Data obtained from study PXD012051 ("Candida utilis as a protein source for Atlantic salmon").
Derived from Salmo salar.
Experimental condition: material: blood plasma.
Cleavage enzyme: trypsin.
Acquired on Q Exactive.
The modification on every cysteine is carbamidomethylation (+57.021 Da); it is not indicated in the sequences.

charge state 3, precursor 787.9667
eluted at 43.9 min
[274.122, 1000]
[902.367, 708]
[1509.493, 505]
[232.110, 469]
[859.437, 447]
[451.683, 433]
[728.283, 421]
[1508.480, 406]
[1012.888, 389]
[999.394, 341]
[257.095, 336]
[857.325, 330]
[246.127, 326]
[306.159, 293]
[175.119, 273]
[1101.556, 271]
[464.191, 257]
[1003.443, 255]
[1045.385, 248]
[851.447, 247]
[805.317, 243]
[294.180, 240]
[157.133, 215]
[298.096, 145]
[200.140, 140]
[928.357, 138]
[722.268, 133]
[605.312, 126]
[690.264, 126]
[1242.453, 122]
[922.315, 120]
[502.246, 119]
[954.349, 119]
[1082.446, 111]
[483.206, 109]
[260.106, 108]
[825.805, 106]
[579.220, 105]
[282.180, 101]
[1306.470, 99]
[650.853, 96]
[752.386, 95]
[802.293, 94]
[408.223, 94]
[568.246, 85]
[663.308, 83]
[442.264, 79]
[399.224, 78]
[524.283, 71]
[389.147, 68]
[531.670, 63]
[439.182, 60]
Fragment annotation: {"294.180": "y2", "408.223": "y3", "568.246": "y4", "728.283": "y5", "857.325": "y6", "928.357": "y7", "999.394": "y8", "1306.470": "y10", "722.268": "y11^2", "802.293": "y12^2", "274.122": "b2", "690.264": "y11-CH4SO^2", "922.315": "y14-NH3^2", "246.127": "a2", "389.147": "internal CVE"}
Proposed sequence: LCVEEQCHCM[Oxidation]AAECCNFK (almost certain)
Modifications: oxidation on M10; Molecular formula: C92H144N28O33S6; Theoretical neutral mass: 2360.8775 Da; Error: +0.3 ppm; Matched intensity: 31%; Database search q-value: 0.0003; Protein: Complement C5 isoform X1 (c5, A0A1S3PRG9); Taxon: Salmo salar; Neutral mass: 2360.878 Da